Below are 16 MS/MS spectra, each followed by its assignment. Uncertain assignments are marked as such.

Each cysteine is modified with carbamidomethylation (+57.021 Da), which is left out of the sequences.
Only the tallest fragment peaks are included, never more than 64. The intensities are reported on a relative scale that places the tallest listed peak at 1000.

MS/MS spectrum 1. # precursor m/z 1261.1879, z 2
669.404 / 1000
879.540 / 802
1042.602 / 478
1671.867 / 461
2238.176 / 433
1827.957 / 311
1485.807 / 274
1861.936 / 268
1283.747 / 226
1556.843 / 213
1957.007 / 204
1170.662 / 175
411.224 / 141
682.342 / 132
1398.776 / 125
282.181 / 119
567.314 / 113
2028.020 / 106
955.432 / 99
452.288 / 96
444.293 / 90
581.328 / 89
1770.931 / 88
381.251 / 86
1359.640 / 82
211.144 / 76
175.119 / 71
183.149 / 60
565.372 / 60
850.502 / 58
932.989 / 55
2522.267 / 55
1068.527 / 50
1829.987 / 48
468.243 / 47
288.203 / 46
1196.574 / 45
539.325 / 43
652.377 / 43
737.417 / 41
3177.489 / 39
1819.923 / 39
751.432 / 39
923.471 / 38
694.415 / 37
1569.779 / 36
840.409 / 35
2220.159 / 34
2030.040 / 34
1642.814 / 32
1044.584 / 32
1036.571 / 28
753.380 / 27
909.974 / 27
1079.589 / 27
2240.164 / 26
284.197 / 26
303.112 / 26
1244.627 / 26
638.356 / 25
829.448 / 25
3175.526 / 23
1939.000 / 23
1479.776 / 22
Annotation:
* 669.40 = y6
* 879.54 = y8
* 1042.60 = y9
* 1671.87 = y15
* 2238.18 = y21
* 1827.96 = y17
* 1485.81 = y13
* 1283.75 = y11
* 1556.84 = y14
* 1957.01 = y18
* 1170.66 = y10
* 411.22 = int(PLAE)
* 1398.78 = y12
* 282.18 = int(AIP)
* 567.31 = int(PLAEGV)
* 2028.02 = y19
* 444.29 = y4
* 1770.93 = y16
* 381.25 = b4
* 211.14 = int(IP)
* 175.12 = y1
* 183.15 = int(IP-CO)
* 565.37 = b6
* 850.50 = b9
* 468.24 = int(PLAEG)
* 288.20 = y2
* 652.38 = y6-NH3
* 751.43 = b8
* 694.42 = b7
* 2220.16 = y21-H2O
* 1642.81 = b16
* 1036.57 = b11
* 284.20 = b3
* 1939.00 = y18-H2O
* 1479.78 = b15
Shortlist:
#1 VAIPLAEGVDASDLQYPIPQGVLR - firm
Theoretical neutral mass: 2520.3588 Da; Mass error: +1.0 ppm; Intensity explained: 79%; Backbone bonds with an ion: 18 of 23; Measured neutral mass: 2520.361 Da

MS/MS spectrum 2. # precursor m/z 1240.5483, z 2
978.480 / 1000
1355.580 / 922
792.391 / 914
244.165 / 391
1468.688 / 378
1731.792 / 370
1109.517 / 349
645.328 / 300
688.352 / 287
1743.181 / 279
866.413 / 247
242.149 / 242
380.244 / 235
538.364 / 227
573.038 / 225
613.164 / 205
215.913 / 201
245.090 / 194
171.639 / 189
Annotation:
* 978.48 = y9
* 1355.58 = y12
* 792.39 = y7
* 244.17 = y2
* 1468.69 = y13
* 1109.52 = y10
* 645.33 = y6
Shortlist:
#1 DGSLTFEDFLDMMSVFSENAPK - good
Theoretical neutral mass: 2479.0923 Da; Mass error: -4.1 ppm; Intensity explained: 59%; Backbone bonds with an ion: 7 of 21; Measured neutral mass: 2479.082 Da

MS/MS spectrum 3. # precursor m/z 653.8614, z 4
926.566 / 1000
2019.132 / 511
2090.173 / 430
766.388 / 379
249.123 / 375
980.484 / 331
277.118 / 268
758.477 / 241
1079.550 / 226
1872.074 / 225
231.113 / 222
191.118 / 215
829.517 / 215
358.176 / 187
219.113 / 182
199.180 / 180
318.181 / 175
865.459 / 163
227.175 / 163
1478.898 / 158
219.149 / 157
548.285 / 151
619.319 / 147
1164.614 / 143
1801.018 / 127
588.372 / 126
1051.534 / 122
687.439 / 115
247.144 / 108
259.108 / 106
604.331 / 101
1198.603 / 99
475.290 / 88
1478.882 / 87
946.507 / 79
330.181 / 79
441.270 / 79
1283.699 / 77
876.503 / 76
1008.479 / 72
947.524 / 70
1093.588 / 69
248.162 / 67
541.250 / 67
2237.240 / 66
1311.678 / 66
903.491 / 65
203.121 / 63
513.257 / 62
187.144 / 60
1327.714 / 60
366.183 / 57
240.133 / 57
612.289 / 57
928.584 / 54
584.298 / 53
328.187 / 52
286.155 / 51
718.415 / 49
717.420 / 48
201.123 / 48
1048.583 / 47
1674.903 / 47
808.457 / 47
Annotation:
* 926.57 = y9
* 2019.13 = y19
* 2090.17 = y20
* 249.12 = a2
* 277.12 = b2
* 758.48 = y7
* 1872.07 = y18
* 191.12 = int(FA-CO)
* 829.52 = y8
* 358.18 = b3-H2O
* 219.11 = int(FA)
* 318.18 = int(VFA)
* 1478.90 = y14
* 219.15 = int(FV-CO)
* 1801.02 = y17
* 588.37 = y5
* 687.44 = y6
* 247.14 = int(FV)
* 259.11 = b2-H2O
* 475.29 = y4
* 248.16 = y2
* 2237.24 = y21
* 366.18 = int(FAF)
* 240.13 = int(PAA)
Shortlist:
#1 EFVFAFANAHPVKDLPAAVLNLTK - firm
Theoretical neutral mass: 2611.4162 Da; Mass error: +0.1 ppm; Intensity explained: 56%; Backbone bonds with an ion: 14 of 23; Measured neutral mass: 2611.416 Da

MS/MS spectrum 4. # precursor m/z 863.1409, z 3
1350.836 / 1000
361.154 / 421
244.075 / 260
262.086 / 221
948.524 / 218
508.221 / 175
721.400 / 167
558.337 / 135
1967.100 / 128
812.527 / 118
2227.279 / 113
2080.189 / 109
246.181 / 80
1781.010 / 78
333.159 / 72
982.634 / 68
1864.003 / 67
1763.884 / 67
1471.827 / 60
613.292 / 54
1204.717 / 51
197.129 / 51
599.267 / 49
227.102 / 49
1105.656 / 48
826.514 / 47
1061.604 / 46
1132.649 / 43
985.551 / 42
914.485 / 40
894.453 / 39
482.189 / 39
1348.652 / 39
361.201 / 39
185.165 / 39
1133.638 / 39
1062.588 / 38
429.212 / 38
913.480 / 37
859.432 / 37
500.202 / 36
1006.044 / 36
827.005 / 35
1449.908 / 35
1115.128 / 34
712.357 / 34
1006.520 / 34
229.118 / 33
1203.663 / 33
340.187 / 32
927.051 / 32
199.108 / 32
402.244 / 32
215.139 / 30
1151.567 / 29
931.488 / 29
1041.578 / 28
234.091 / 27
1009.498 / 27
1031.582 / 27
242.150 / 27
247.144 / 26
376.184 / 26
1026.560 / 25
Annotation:
* 1967.10 = b19-H2O
* 246.18 = y2
* 1781.01 = b17
* 361.20 = y3
Shortlist:
#1 ILAAILLLGNVQFVEGEGM(ox)ELDVK - tentative
Measured neutral mass: 2586.401 Da

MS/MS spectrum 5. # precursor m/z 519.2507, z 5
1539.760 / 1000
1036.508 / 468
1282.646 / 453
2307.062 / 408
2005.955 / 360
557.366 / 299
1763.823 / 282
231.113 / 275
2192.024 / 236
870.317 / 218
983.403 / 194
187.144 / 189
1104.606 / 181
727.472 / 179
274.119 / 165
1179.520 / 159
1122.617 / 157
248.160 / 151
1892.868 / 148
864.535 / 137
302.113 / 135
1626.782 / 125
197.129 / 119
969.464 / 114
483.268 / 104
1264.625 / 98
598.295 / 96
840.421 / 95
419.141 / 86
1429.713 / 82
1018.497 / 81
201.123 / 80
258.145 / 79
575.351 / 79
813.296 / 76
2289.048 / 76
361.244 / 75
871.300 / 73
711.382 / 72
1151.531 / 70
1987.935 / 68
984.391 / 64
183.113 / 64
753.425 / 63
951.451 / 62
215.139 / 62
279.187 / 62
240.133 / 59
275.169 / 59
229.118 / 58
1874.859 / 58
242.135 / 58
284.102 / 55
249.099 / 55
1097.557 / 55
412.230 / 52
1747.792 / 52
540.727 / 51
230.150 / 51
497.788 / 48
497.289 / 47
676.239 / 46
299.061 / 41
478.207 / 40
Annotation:
* 2307.06 = y19
* 2005.96 = y17
* 1763.82 = y15
* 2192.02 = y18
* 1892.87 = y16
* 1626.78 = y14
* 969.46 = y8
* 483.27 = y4
* 598.30 = y5
* 840.42 = y7
* 258.15 = y2-NH3
* 2289.05 = y19-H2O
* 711.38 = y6
* 1987.94 = y17-H2O
* 951.45 = y8-H2O
* 275.17 = y2
* 1874.86 = y16-H2O
* 242.14 = y4^2+
* 1097.56 = y9
* 412.23 = y3
Shortlist:
#1 ATLDWLEHNQSAEKEEIDAHQK - firm
Theoretical neutral mass: 2591.2252 Da; Mass error: -3.1 ppm; Intensity explained: 30%; Backbone bonds with an ion: 14 of 21; Measured neutral mass: 2591.217 Da

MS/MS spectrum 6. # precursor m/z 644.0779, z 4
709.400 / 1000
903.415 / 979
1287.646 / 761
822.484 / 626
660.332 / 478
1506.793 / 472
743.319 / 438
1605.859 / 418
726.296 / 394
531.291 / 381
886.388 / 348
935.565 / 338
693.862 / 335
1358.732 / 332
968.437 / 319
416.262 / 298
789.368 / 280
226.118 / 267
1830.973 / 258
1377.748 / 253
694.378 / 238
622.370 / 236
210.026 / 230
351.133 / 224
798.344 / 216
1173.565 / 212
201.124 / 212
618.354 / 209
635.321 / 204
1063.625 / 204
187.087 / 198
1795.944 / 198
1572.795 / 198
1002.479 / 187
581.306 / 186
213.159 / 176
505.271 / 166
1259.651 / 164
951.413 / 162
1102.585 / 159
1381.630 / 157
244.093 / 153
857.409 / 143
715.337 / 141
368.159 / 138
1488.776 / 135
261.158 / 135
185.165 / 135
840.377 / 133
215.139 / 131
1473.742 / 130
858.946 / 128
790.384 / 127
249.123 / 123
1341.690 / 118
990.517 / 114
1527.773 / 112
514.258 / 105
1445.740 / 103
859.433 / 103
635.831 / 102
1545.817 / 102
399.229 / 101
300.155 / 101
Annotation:
* 709.40 = y6
* 822.48 = y7
* 1506.79 = y13
* 743.32 = b6
* 1605.86 = y14
* 726.30 = b6-NH3
* 935.57 = y8
* 968.44 = b8
* 1830.97 = y16
* 1377.75 = y12
* 622.37 = y5
* 1063.63 = y9
* 951.41 = b8-NH3
* 1381.63 = b12
* 1488.78 = y13-H2O
* 840.38 = b7
* 858.95 = y15-NH3^2+
Shortlist:
#1 WAGHQYPQVENAEQLLSTAFRK - firm
Theoretical neutral mass: 2572.2823 Da; Mass error: +0.1 ppm; Intensity explained: 36%; Backbone bonds with an ion: 11 of 21; Measured neutral mass: 2572.282 Da

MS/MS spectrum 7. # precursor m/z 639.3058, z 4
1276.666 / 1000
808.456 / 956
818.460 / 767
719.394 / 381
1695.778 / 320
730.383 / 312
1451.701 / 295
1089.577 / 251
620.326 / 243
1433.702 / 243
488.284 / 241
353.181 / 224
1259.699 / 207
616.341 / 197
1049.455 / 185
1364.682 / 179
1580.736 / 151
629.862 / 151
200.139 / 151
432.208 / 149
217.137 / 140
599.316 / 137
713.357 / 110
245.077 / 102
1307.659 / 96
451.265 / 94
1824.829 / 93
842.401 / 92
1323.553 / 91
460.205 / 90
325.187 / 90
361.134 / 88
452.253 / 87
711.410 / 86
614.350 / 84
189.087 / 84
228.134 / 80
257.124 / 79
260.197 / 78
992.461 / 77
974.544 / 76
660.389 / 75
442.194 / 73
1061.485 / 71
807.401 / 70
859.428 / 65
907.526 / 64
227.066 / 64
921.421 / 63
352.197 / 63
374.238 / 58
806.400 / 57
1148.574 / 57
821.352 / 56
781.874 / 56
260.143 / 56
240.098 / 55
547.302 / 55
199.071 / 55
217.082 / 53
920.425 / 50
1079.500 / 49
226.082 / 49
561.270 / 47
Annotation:
* 1695.78 = b15
* 730.38 = y6
* 1451.70 = b13
* 1433.70 = b13-H2O
* 488.28 = y4
* 616.34 = y5
* 1364.68 = b12
* 1580.74 = b14
* 217.14 = a2
* 599.32 = y5-NH3
* 713.36 = y6-NH3
* 1307.66 = b11
* 1824.83 = b16
* 842.40 = y7-NH3
* 260.20 = y2
* 859.43 = y7
* 374.24 = y3
* 781.87 = b14-H2O^2+
* 547.30 = int(PAQIH)
Shortlist:
#1 LMKPAQIHICDGSEDENQNNIK - good
Theoretical neutral mass: 2553.1952 Da; Mass error: -0.4 ppm; Intensity explained: 29%; Backbone bonds with an ion: 10 of 21; Measured neutral mass: 2553.194 Da

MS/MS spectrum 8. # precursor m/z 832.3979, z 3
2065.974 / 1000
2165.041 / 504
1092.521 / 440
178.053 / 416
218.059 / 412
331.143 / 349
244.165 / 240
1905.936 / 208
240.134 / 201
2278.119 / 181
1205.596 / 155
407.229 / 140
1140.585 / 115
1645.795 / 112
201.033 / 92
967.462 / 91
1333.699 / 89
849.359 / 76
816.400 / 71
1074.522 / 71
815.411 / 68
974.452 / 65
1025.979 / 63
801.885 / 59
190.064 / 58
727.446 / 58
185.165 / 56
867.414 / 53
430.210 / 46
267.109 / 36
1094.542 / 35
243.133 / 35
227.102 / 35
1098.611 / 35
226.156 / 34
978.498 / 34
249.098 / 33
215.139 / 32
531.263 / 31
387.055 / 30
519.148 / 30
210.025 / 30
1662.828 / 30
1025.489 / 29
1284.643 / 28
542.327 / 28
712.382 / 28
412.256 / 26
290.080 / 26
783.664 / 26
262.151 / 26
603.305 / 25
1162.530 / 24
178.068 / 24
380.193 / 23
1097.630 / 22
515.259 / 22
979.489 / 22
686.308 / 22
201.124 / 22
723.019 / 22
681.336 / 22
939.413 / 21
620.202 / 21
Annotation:
* 2065.97 = y17
* 2165.04 = y18
* 1092.52 = y9
* 218.06 = b2
* 331.14 = b3
* 244.17 = y2
* 1905.94 = y16
* 2278.12 = y19
* 1205.60 = y10
* 407.23 = y3
* 1333.70 = y11
* 190.06 = a2
* 430.21 = b4
* 227.10 = int(PE)
* 226.16 = y2-H2O
* 215.14 = int(TI)
* 519.15 = int(CNED)
* 603.31 = y10^2+
Shortlist:
#1 GCLVCNEDTIKLPEKESDYPK - firm
Theoretical neutral mass: 2494.1720 Da; Mass error: -0.0 ppm; Intensity explained: 62%; Backbone bonds with an ion: 9 of 20; Measured neutral mass: 2494.172 Da

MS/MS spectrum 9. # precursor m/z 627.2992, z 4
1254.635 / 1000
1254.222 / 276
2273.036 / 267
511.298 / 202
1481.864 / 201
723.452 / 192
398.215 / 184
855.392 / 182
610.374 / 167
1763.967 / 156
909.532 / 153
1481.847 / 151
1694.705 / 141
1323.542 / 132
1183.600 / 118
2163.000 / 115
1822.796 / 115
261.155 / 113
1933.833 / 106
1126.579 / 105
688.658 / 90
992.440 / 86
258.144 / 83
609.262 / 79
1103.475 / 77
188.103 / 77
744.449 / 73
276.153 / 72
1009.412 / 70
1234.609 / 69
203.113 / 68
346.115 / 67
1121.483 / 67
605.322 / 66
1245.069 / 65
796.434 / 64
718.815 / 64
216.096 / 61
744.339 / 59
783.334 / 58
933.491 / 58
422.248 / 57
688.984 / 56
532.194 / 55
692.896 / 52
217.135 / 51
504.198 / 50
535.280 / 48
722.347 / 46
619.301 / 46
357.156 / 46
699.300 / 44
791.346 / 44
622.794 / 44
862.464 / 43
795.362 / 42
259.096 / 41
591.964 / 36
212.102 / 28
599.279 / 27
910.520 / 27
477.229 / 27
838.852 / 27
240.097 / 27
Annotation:
* 2273.04 = y19-H2O
* 398.22 = b7-NH3^2+
* 855.39 = y7
* 1694.71 = y14
* 1323.54 = y11
* 2163.00 = y18
* 1822.80 = y15
* 1933.83 = y16-NH3
* 688.66 = y17^3+
* 992.44 = y8
* 258.14 = y2-H2O
* 1103.48 = y9-H2O
* 188.10 = a2
* 276.15 = y2
* 1121.48 = y9
* 718.82 = y12^2+
* 216.10 = b2
* 744.34 = b19^3+
* 783.33 = y13^2+
* 699.30 = y5
* 622.79 = prec-H2O^4+
* 838.85 = y14-H2O^2+
Shortlist:
#1 NTQVLQKEEISDEHGVMYEEK - firm
Theoretical neutral mass: 2505.1693 Da; Mass error: -0.7 ppm; Intensity explained: 33%; Backbone bonds with an ion: 13 of 20; Measured neutral mass: 2505.168 Da

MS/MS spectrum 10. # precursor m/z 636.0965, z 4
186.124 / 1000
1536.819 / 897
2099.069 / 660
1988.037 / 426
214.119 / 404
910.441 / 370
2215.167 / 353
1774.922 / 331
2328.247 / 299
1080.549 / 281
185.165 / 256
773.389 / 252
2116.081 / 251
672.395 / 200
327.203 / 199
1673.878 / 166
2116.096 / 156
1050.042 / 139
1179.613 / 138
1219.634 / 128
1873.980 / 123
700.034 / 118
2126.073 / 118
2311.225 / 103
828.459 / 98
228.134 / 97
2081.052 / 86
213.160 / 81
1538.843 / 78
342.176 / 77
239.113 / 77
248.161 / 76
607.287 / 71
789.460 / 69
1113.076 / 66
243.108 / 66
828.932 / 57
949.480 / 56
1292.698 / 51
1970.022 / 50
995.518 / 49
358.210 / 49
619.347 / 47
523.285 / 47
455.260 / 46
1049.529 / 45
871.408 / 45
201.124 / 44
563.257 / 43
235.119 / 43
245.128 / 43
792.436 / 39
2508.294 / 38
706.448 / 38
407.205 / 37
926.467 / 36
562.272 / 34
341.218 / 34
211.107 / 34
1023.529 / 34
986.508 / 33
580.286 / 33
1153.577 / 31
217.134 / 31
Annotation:
* 186.12 = a2
* 1536.82 = y13
* 2099.07 = y18-NH3
* 1988.04 = y17
* 214.12 = b2
* 910.44 = y7
* 2215.17 = y19
* 1774.92 = y15
* 2328.25 = y20
* 1080.55 = y9
* 185.17 = int(VL-CO)
* 773.39 = y6
* 327.20 = b3
* 1673.88 = y14
* 2116.10 = y18
* 1050.04 = y18-NH3^2+
* 1179.61 = y10
* 1873.98 = y16
* 2311.23 = y20-NH3
* 228.13 = int(VQ)
* 213.16 = int(VL)
* 342.18 = int(VQN)
* 239.11 = int(TH)
* 248.16 = y2
* 243.11 = int(QN)
* 828.93 = y14-NH3^2+
* 1292.70 = y11
* 1970.02 = y17-H2O
* 358.21 = y3-H2O
* 523.29 = y4
* 455.26 = int(LVQN)
* 201.12 = int(VT)
* 235.12 = int(HP)
* 245.13 = int(PF)
* 341.22 = int(LVQ)
* 1023.53 = y8
* 217.13 = int(PF-CO)
Shortlist:
#1 NVLVQNVTHPFLVGLHYSFQTK - firm
Theoretical neutral mass: 2540.3540 Da; Mass error: +1.1 ppm; Intensity explained: 80%; Backbone bonds with an ion: 16 of 21; Measured neutral mass: 2540.357 Da

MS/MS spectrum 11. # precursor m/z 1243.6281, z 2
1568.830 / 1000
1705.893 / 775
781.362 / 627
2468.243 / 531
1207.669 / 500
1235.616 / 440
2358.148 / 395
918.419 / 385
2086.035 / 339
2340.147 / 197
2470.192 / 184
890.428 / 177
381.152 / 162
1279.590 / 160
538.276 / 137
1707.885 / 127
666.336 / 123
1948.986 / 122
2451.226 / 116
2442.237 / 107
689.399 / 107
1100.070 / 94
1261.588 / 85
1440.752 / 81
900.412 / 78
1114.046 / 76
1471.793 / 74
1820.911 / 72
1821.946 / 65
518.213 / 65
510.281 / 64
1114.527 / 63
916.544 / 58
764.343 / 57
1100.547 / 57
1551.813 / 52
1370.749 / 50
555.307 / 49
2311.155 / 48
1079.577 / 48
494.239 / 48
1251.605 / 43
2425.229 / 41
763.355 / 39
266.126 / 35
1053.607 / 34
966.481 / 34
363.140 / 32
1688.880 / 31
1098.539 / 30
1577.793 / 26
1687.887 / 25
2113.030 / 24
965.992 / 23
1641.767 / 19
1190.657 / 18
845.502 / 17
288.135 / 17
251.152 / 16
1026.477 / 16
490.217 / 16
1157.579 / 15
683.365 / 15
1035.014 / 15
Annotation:
* 1568.83 = y14
* 1705.89 = y15
* 781.36 = b6
* 1207.67 = y11
* 918.42 = b7
* 2086.04 = y18
* 2340.15 = b20
* 890.43 = b15-H2O^2+
* 381.15 = int(HQD)
* 1279.59 = b10
* 538.28 = b4
* 666.34 = b5
* 1948.99 = y17
* 689.40 = y6
* 1100.07 = y19^2+
* 1261.59 = b10-H2O
* 900.41 = b7-H2O
* 1114.05 = b19^2+
* 1471.79 = y13
* 1820.91 = y16
* 518.21 = int(HQDH)
* 510.28 = a4
* 916.54 = y8
* 764.34 = b6-NH3
* 1551.81 = y14-NH3
* 1370.75 = y12
* 494.24 = int(IHQD)
* 763.36 = b6-H2O
* 266.13 = int(HQ)
* 1053.61 = y9
* 966.48 = y17-NH3^2+
* 1688.88 = y15-NH3
* 1687.89 = y15-H2O
* 2113.03 = b18
* 965.99 = y17-H2O^2+
* 1641.77 = b14
* 1190.66 = y11-NH3
* 845.50 = y7
* 288.14 = b2
* 251.15 = int(IH)
* 1035.01 = y18-NH3^2+
Shortlist:
#1 WTIHQDHPTYPGHARPFANIK - firm
Theoretical neutral mass: 2485.2403 Da; Mass error: +0.5 ppm; Intensity explained: 70%; Backbone bonds with an ion: 16 of 20; Measured neutral mass: 2485.242 Da

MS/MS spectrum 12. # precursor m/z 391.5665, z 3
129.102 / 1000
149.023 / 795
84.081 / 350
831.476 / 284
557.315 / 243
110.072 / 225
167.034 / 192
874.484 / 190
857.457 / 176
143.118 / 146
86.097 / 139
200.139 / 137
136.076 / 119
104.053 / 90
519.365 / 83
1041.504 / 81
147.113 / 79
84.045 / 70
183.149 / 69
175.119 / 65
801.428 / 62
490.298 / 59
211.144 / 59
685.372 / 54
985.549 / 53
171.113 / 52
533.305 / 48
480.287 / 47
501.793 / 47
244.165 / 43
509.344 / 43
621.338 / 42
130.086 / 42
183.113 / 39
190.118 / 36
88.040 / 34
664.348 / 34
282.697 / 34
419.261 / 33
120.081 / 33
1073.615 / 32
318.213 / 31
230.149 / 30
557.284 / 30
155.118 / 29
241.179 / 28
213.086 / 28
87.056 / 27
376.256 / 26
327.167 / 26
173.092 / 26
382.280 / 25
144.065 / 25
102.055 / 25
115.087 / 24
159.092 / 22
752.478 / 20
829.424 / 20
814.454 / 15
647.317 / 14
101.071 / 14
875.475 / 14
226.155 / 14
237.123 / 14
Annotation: none made
Shortlist: none found
Measured neutral mass: 1171.678 Da

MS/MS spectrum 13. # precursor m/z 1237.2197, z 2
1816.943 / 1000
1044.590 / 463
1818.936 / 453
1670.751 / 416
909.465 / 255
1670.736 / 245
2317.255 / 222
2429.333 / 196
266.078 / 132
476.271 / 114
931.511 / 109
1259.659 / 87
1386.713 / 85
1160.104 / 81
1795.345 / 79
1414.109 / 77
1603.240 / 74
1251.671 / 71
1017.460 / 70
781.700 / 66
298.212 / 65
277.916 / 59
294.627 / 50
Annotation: none made
Shortlist: no reliable match
Measured neutral mass: 2472.425 Da

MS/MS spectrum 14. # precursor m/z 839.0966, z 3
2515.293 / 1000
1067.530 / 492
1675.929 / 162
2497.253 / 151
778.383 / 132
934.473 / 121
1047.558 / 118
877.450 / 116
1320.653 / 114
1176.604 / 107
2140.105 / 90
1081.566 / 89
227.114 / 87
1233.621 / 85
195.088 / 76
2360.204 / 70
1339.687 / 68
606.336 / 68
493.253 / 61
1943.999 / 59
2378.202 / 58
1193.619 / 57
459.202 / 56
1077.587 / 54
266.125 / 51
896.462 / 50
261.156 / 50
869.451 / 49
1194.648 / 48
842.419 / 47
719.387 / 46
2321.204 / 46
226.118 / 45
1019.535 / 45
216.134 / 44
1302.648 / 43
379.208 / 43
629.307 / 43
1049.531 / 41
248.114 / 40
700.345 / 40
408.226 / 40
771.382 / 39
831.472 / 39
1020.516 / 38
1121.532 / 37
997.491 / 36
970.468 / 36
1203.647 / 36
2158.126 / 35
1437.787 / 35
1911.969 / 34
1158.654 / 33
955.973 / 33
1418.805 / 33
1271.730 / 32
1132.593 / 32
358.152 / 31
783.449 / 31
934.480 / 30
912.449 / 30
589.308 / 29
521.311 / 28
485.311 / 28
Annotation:
* 877.45 = y7
* 1320.65 = b14-H2O
* 1049.53 = y9
* 1121.53 = y22-H2O^2+
* 1911.97 = b19
* 912.45 = b8
Shortlist:
#1 VRHGMM(ox)ALGPSGAGKTACINVLMK - speculative
#2 VRHGM(ox)MALGPSGAGKTACINVLMK - speculative
These differ only in where the modification sits.
Measured neutral mass: 2514.268 Da

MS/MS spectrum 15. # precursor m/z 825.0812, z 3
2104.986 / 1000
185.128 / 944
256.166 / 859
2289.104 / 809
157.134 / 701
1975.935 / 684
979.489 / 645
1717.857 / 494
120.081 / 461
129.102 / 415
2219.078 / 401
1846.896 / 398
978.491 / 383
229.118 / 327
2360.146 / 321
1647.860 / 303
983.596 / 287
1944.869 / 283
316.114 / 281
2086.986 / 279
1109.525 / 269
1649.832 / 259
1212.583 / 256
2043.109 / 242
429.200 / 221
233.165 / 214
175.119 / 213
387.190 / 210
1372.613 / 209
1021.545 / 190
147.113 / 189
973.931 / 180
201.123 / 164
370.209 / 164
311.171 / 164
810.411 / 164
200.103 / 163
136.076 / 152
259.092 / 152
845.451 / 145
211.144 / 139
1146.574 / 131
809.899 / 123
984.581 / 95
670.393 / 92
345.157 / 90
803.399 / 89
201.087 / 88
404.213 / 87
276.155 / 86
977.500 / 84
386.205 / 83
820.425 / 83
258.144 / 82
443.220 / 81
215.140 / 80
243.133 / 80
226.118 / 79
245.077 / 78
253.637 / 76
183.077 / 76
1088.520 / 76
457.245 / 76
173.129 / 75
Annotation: none made
Shortlist: no reliable match
Measured neutral mass: 2472.222 Da

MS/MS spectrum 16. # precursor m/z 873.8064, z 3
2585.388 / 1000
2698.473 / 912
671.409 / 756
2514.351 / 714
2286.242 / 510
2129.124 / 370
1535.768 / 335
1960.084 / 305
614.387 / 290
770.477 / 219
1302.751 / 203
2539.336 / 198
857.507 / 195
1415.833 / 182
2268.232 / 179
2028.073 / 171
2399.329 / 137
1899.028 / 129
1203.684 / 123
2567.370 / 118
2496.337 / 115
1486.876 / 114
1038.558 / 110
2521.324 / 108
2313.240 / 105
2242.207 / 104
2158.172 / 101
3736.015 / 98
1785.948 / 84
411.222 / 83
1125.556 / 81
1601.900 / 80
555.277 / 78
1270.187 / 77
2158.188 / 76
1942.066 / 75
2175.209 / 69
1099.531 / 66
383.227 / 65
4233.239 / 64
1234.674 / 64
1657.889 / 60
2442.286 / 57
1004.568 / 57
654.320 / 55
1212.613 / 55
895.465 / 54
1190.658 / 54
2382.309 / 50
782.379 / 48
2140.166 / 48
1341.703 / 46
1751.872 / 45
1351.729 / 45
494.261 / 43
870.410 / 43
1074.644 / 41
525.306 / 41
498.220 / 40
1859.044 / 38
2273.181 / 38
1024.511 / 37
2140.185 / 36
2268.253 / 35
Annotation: none made
Shortlist: no confident match
Measured neutral mass: 2618.397 Da

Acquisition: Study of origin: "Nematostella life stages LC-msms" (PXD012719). Species of origin: Nematostella vectensis. Proteins were proteolysed with trypsin. The instrument was Q Exactive. Multiply charged fragments may be listed at their singly charged m/z, since the data were charge-deconvoluted.